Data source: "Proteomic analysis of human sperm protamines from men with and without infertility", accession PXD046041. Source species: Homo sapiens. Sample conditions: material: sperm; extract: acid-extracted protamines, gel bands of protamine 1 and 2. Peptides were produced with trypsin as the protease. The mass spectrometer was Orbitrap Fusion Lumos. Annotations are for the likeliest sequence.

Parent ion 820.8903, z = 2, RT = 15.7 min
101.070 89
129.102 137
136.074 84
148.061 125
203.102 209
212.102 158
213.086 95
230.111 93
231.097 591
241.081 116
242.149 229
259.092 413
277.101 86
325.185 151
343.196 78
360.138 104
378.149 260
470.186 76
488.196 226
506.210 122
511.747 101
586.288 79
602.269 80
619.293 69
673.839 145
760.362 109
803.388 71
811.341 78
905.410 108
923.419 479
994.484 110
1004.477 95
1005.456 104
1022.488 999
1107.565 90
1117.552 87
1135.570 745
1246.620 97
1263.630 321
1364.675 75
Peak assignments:
148.06,y1 +E
277.10,y2 +E
378.15,y3 +T
506.21,y4 +Q
619.29,y5 +L
586.29,b6
760.36,b8 +SS
923.42,b9 +Y
1022.49,b10 +V
511.75,b10++
1135.57,b11 +L
1263.63,b12 +Q
1364.68,b13 +T
259.09,y2-H2O
360.14,y3-H2O
488.20,y4-H2O
602.27,y5-NH3
905.41,b9-H2O
1004.48,b10-H2O
1005.46,b10-NH3
1117.55,b11-H2O
673.84,b13-H2O++
203.10,internal-TE-CO
212.10,internal-QT-H2O
213.09,internal-TE-H2O
230.11,internal-QT
231.10,internal-TE
242.15,internal-LQ
325.19,internal-LQT-H2O
343.20,internal-LQT
101.07,immonium Q
136.07,immonium Y
Call: KQGGSQSSYVLQTEE - 99%
Modifications: none
Calculated mass: 1639.7689 Da
Precursor mass error: -1.8 ppm
Explained intensity: 90%
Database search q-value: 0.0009
Source protein: Semenogelin-1 (SEMG1, P04279)
Observed mass: 1639.766 Da
Stretches of unproven order: K1-Q6